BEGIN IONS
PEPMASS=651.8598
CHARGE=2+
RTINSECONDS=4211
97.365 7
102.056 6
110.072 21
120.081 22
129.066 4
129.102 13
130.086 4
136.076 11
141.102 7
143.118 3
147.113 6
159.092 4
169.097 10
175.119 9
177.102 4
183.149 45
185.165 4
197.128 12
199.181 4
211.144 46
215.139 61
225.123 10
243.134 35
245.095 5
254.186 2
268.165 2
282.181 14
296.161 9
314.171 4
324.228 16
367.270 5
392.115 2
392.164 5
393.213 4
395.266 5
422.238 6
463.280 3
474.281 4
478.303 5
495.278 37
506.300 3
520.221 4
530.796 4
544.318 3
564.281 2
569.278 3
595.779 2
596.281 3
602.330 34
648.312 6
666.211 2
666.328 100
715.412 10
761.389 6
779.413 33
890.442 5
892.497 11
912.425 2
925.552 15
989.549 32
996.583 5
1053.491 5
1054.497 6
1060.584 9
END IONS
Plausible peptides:
1. EIAPIIPM[+15.9949]FQK (prob. 0.99)
Mods: oxidation on M8; Molecular formula: C61H99N13O16S; Calculated mass: 1301.7053 Da; Precursor mass error: -0.2 ppm; Matched intensity: 82%; Bonds covered: 8 of 10; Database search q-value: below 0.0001; Protein match: Extracellular solute-binding protein, family 5 (Pden_1248, A1B1F9); Precursor neutral mass: 1301.705 Da
Fragment matches:
* 147.11 = y1
* 422.24 = y3
* 569.28 = y4
* 666.33 = y5
* 779.41 = y6
* 892.50 = y7
* 989.55 = y8
* 495.28 = y8^2
* 1060.58 = y9
* 530.80 = y9^2
* 243.13 = b2
* 314.17 = b3
* 129.10 = y1-18
* 130.09 = y1-17
* 602.33 = y5-64
* 715.41 = y6-64
* 925.55 = y8-64
* 463.28 = y8-64^2
* 996.58 = y9-64
* 225.12 = b2-18
* 296.16 = b3-18
* 393.21 = b4-18
* 506.30 = b5-18
* 102.06 = a1
* 215.14 = a2
* 141.10 = internal AP-28
* 169.10 = internal AP
* 183.15 = internal PI-28
* 211.14 = internal PI
* 245.10 = internal PM[+15.9949]
* 282.18 = internal IAP
* 324.23 = internal PII
* 392.16 = internal PM[+15.9949]F
* 395.27 = internal IAPI
* 520.22 = internal PM[+15.9949]FQ
* 120.08 = immonium F

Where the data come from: Sample organism: Paracoccus denitrificans SD1. Protease for the digest: trypsin. MS instrument: Orbitrap Exploris 480 | fragmentation: HCD.